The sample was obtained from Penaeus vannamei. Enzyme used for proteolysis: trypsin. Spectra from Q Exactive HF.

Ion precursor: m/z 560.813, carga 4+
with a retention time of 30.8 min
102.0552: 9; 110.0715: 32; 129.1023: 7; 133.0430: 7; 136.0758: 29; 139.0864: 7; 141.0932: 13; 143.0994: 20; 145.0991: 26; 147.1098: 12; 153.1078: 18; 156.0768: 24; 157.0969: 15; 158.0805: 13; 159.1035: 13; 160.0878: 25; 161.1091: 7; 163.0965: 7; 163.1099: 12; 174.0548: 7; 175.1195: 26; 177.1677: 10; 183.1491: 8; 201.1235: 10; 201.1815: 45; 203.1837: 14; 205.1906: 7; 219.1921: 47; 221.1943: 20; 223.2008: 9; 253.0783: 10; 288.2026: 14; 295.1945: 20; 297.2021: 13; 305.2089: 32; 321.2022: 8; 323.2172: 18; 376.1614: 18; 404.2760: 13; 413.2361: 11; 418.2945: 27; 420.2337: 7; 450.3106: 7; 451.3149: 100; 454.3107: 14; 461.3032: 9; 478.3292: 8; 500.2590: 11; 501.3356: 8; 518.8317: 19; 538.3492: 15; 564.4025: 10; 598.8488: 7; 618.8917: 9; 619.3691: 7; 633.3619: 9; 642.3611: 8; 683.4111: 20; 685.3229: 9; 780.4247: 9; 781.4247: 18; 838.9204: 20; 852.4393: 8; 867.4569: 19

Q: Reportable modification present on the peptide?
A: Yes, the peptide has an iTRAQ 8-plex tag on the N-terminus, an iTRAQ 8-plex tag on K3, carbamidomethylation on C5 and an iTRAQ 8-plex tag on K11.

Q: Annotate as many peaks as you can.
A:
y1	451.31
y2	564.40
b1	418.29
b3(2+)	454.31
b4(2+)	518.83
b5(2+)	598.85
b6(2+)	642.36
b9(2+)	838.92
b6-H2O(2+)	633.36
internal GK(+304.21)E	619.37
immonium E	102.06
immonium C(cam)	133.04
immonium Y	136.08
cleaved tag	305.21

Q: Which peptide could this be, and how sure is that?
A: (+304.21)-LGK(+304.21)EC(+57.02)SYDDIK(+304.21)
Match confidence: almost certain

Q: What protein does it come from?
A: Glyceraldehyde-3-phosphate dehydrogenase (C7M84_002269, A0A3R7PW84), residues 376 to 386 (not unique: other genes encoding it, 1).

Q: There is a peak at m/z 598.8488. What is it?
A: Peak m/z 598.8488 -> b5(2+): the first 5 residues (LGKEC), charge 2+.

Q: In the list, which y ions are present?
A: y1 and y2.

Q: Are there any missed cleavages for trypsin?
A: Uncut after K3; total 1.